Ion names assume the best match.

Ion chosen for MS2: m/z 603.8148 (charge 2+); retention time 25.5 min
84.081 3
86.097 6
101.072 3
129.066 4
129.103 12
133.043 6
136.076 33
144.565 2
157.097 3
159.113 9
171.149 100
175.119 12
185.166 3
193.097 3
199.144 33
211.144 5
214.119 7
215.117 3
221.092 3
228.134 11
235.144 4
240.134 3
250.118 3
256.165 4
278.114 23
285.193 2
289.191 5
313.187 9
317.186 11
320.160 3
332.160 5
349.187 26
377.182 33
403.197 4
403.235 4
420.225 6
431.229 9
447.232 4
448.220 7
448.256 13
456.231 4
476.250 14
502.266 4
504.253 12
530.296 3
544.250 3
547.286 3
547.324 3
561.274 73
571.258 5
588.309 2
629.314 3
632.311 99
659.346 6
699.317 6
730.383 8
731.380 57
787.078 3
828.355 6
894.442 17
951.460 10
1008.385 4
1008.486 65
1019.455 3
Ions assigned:
  101.072 Imm-Q
  129.066 internal AG
  129.103 internal VG-CO
  136.076 Imm-Y
  157.097 internal VG
  171.149 a2
  175.119 y1
  193.097 internal GY-CO
  199.144 b2
  214.119 internal VGG
  221.092 internal GY
  228.134 internal VAG
  256.165 b3
  278.114 internal GGY
  285.193 a4
  313.187 b4
  320.160 internal GYV
  377.182 internal VGGY
  447.232 y4
  448.256 a5
  476.250 b5
  504.253 y5
  544.250 y6-NH3
  561.274 y6
  632.311 y7
  731.380 y8
  894.442 y9
  951.460 y10
  1008.486 y11
Match: VVGGYVAGGSGQR (99%)
Mods: none
Formula: C51H83N17O17
Precursor error: -0.2 ppm
Matched intensity: 78%
Backbone bonds with an ion: 9 of 12
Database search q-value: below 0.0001
Measured neutral mass: 1205.615 Da
Probable second peptide in the scan: SVC[+57.0215]EAAEQGVR/2 at m/z 603.28, with y5 588.309, y6 659.346, y7 730.383, y9 1019.455

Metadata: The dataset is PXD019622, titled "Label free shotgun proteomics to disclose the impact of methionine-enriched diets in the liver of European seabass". Source species: Dicentrarchus labrax. Experimental condition: material: liver; time: 85 days of feeding. The sample was digested using trypsin. Spectra were acquired on Q Exactive.